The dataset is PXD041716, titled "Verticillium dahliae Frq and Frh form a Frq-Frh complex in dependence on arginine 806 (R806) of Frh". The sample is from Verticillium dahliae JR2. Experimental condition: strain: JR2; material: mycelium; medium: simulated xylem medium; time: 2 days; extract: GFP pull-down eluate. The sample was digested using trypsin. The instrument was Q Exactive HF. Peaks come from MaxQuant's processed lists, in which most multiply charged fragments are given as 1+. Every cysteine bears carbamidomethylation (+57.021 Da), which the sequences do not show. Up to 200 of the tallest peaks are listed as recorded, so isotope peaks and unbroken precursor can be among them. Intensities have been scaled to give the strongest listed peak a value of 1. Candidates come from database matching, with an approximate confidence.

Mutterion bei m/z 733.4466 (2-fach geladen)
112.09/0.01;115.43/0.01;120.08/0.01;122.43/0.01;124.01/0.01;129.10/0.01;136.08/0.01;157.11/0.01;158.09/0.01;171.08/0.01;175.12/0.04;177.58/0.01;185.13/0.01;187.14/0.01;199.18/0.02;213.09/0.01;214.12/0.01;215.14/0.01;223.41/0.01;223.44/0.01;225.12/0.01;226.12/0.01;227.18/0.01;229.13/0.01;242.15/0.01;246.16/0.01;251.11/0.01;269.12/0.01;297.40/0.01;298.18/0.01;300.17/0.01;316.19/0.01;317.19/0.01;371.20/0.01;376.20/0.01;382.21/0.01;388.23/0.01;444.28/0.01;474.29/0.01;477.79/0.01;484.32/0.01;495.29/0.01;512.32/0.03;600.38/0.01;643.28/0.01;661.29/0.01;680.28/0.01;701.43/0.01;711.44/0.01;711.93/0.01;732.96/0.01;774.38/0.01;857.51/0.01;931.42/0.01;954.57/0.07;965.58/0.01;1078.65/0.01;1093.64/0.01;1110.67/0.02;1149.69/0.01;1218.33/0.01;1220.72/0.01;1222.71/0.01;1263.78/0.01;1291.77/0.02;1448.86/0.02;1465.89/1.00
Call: LLERPGVTVIAAAR, probability 90%
Monoisotopic mass: 1464.8776 Da
Mass error: +0.7 ppm
Explained intensity: 92%
Ion assignments:
* 112.09 = imm(R-NH3)
* 157.11 = y1-H2O
* 158.09 = y1-NH3
* 175.12 = y1
* 199.18 = a2
* 227.18 = b2
* 229.13 = y2-NH3
* 246.16 = y2
* 300.17 = y3-NH3
* 317.19 = y3
* 371.20 = y4-NH3
* 388.23 = y4
* 474.29 = b9-H2O++
* 477.79 = y10++
* 484.32 = a4
* 495.29 = b4-NH3
* 512.32 = b4
* 600.38 = y6
* 701.43 = y7
* 857.51 = y9
* 954.57 = y10
* 965.58 = b9
* 1078.65 = b10
* 1110.67 = y11
* 1149.69 = b11
* 1220.72 = b12
* 1263.78 = a13
* 1291.77 = b13
* 1465.89 = parent